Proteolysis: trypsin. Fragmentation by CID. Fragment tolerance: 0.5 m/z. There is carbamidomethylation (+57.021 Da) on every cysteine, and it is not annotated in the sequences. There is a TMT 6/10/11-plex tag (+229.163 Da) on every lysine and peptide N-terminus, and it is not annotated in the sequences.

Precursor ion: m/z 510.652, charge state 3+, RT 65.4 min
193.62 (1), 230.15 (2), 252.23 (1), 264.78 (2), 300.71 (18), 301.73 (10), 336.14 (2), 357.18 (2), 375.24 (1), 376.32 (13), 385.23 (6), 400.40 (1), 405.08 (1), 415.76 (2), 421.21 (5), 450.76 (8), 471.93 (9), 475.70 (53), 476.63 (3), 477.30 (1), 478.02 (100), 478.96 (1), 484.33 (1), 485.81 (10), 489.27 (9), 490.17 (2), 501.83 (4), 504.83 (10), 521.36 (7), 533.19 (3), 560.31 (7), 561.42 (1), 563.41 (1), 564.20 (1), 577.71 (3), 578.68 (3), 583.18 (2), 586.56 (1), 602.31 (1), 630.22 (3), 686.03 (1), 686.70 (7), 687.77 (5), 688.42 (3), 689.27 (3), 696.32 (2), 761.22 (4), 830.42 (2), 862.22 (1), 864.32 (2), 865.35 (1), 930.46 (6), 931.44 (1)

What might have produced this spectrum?
RVDIQEALK - 98%

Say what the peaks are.
y1 at 376.32, y2 at 489.27, y3 at 560.31, y4 at 689.27, y6 at 930.46, b3++ at 300.71, b5++ at 421.21, b6++ at 485.81, b7++ at 521.36, b8++ at 577.71, precursor-H2O+++ at 504.83, y2 isotope at 490.17, y3 isotope at 561.42, y6 isotope at 931.44

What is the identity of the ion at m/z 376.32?
Peak m/z 376.32 -> y1: the last residue (K), charge 1+.

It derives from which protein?
SWI/SNF-related matrix-associated actin-dependent regulator of chromatin subfamily D member 3 (Smarcd3, Q6P9Z1), residues 140 to 148.

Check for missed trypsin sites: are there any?
1 missed: after R1.